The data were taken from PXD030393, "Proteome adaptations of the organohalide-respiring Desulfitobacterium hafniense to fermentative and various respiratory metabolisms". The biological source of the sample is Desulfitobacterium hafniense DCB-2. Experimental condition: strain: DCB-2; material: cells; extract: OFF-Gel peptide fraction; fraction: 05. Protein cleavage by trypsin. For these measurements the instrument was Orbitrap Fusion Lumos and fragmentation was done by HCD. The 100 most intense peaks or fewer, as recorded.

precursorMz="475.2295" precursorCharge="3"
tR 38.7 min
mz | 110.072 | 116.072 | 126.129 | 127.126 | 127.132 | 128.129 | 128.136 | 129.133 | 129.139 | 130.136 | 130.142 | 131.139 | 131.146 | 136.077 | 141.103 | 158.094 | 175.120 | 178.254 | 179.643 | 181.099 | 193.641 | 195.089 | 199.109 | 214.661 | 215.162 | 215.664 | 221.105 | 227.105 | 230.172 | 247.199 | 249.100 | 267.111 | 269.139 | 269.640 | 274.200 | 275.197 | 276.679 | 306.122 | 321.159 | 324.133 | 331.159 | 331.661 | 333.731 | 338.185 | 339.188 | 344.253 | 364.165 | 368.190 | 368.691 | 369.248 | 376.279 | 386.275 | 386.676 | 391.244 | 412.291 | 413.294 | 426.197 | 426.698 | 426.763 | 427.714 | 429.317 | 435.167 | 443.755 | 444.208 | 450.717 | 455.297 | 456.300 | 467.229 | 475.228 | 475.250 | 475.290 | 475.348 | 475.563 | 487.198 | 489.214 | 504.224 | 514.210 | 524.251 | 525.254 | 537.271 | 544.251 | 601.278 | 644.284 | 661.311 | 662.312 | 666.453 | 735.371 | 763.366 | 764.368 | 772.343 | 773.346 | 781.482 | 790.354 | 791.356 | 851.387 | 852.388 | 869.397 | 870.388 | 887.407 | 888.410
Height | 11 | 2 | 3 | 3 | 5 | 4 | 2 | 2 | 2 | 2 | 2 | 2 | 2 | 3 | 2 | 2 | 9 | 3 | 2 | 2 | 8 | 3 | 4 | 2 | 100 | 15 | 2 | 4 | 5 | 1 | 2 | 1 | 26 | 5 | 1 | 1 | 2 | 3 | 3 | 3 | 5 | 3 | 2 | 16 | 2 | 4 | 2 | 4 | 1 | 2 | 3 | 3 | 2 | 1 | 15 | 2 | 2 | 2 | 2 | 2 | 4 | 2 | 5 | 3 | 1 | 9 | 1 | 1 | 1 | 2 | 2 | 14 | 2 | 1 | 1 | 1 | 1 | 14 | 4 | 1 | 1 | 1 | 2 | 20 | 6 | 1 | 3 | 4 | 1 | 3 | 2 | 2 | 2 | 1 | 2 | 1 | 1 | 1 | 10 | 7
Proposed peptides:
  [TMT6plex]-RC[Trioxidation]PEHGEYR | fairly confident, 90%
Modified residues: a TMT 6/10/11-plex tag on the N-terminus and trioxidation on C2; Chemical formula: C55[13C]4H91N18[15N]O20S; Calculated monoisotopic mass: 1422.6513 Da; Matched intensity: 52%; Backbone bonds with an ion: 8 of 8; Residues whose order the peaks leave open: none
Marked peaks:
imm. H 110.072
reporter ion 126.129
reporter ion 127.126
reporter ion 127.132
reporter ion 128.129
reporter ion 128.136
reporter ion 129.133
reporter ion 129.139
reporter ion 130.136
reporter ion 130.142
reporter ion 131.139
reporter ion 131.146
imm. Y 136.077
y1-NH3+ 158.094
y1+ 175.120
b1++ 193.641
internal HG 195.089
internal PE-CO 199.109
internal PE 227.105
intact tag 230.172
internal EH-H2O 249.100
internal EH 267.111
b2++ 269.139
b2++ iso1 269.640
internal EHG-H2O 306.122
y2-NH3+ 321.159
internal EHG 324.133
y5++ 331.159
y5++ iso1 331.661
y2+ 338.185
y2+ iso1 339.188
internal PEH 364.165
b1+ 386.275
y6-H2O++ 386.676
y7++ 444.208
b5++ 450.717
y3+ 467.229
precursor+++ 475.228
internal HGEY 487.198
y4+ 524.251
y4+ iso1 525.254
b2+ 537.271
y5-NH3+ 644.284
y5+ 661.311
y5+ iso1 662.312
a4+ 735.371
b4+ 763.366
b4+ iso1 764.368
y6-H2O+ 772.343
y6-H2O+ iso1 773.346
y6+ 790.354
y6+ iso1 791.356
y7-H2O+ 869.397
y7-NH3+ 870.388
y7+ 887.407
y7+ iso1 888.410